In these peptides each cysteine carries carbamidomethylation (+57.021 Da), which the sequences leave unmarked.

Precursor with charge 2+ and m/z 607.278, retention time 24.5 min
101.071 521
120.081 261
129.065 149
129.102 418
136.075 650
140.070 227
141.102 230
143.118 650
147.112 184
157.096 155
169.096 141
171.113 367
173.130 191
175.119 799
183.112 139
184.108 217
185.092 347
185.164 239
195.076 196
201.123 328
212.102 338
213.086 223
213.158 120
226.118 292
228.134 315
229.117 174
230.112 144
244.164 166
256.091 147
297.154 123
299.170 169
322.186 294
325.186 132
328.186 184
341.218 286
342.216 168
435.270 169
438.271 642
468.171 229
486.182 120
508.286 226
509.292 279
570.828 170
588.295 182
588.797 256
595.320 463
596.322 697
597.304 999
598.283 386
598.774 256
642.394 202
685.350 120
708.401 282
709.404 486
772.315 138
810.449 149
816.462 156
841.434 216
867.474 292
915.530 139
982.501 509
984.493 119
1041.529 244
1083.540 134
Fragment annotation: 175.119 = y1 +R, 322.186 = y2 +F, 435.270 = y3 +I, 841.434 = y6 +NEY, 101.071 = a1, 230.112 = a2, 598.283 = parent-18^2, 598.774 = parent-17^2, 120.081 = F immonium, 136.075 = Y immonium
Ranked matches:
- QEDNEYIFR 95%
Molecular formula: C53H76N14O19; Matched intensity: 21%; Cleavages seen: 4 of 8; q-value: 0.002; Observed mass: 1212.541 Da; Order taken from the database: Q1-D3, N4-Y6

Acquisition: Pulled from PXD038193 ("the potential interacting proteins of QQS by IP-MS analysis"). Sample organism: Arabidopsis thaliana. The proteins underwent trypsin digestion. Spectra were acquired by HCD fragmentation; the instrument was LTQ.